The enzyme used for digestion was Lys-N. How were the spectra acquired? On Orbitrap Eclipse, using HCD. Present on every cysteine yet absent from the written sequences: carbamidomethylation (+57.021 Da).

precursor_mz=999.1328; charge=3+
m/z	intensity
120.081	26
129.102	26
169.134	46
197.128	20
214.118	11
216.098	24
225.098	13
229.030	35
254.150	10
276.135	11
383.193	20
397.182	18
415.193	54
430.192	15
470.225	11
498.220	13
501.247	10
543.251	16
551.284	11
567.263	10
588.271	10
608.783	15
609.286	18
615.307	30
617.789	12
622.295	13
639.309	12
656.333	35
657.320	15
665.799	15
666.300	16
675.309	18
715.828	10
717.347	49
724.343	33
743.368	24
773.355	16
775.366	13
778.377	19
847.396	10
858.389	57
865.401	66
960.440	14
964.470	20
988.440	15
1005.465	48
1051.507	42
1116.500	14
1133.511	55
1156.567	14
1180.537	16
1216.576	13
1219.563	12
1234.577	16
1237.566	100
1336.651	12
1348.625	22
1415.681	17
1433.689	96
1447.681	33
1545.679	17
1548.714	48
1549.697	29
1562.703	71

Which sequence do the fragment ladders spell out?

The precursor m/z of 999.1328 at charge 3+ translates to a neutral mass of 2994.377 Da.

y ions: C-terminus first, starting mass water plus a proton (19.018):
y ion 415.193: +396.175 = a stretch that the mass alone does not identify
y ion 615.307: +200.114 = a gap consistent with L/I + S, or T + V
y ion 778.377: +163.070 = Y
y ion 865.401: +87.024 = S
y ion 964.470: +99.069 = V
y ion 1051.507: +87.037 = S
y ion 1180.537: +129.030 = E
y ion 1237.566: +57.029 = G
y ion 1336.651: +99.085 = V
y ion 1433.689: +97.038 = P
y ion 1548.714: +115.025 = D
Subtract the last y ion from the whole peptide (MH+): 1446.67 = a stretch that the mass alone does not identify

b series, read from the N-terminus, beginning at a proton (1.007):
b ion 543.251: +542.244 = a stretch that the mass alone does not identify
b ion 656.333: +113.082 = L/I
b ion 743.368: +87.035 = S
b ion 858.389: +115.021 = D
b ion 1005.465: +147.076 = F
b ion 1133.511: +128.046 = Q
b ion 1234.577: +101.066 = T
b ion 1348.625: +114.048 = N
b ion 1447.681: +99.056 = V
b ion 1562.703: +115.022 = D

These steps get as far as [gap 542.244]LSDFQTNVDPVGESVSY[gap 200.114][gap 396.175], leaving the gaps open. Read L as L or I.

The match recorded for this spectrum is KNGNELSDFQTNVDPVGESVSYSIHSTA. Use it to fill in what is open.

KNGNE accounts for the 542.244 gap (calc. 542.245).
SI accounts for the 200.114 gap (calc. 200.116).
HSTA accounts for the 396.175 gap (calc. 396.176).
The whole peptide comes to 2994.384 Da, against 2994.377 measured.

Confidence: very high, 99%
Peaks accounted for: y4 415.193 | y6 615.307 | y7 778.377 | y8 865.401 | y9 964.470 | y10 1051.507 | y11 1180.537 | y12 1237.566 | y13 1336.651 | y14 1433.689 | y14++ 717.347 | y15 1548.714 | b5 543.251 | b6 656.333 | b7 743.368 | b8 858.389 | b9 1005.465 | b10 1133.511 | b10++ 567.263 | b11 1234.577 | b11++ 617.789 | b12 1348.625 | b13 1447.681 | b13++ 724.343 | b14 1562.703 | y8-H2O 847.396 | y12-H2O 1219.563 | y14-H2O 1415.681 | b4-NH3 397.182 | b6-NH3 639.309 | b9-NH3 988.440 | b10-NH3 1116.500 | b11-H2O++ 608.783 | b12-H2O++ 665.799 | b12-NH3++ 666.300 | b13-NH3++ 715.828 | b14-NH3 1545.679 | int(PV-CO) 169.134 | int(PV) 197.128 | int(NV) 214.118 | int(TN) 216.098 | int(HS) 225.098 | int(PVG) 254.150 | int(FQ) 276.135 | int(PVGE) 383.193 | int(TNVD) 430.192 | int(PVGES) 470.225 | int(YSIH) 501.247 | immonium F 120.081 | b11-H2O++ M+1 609.286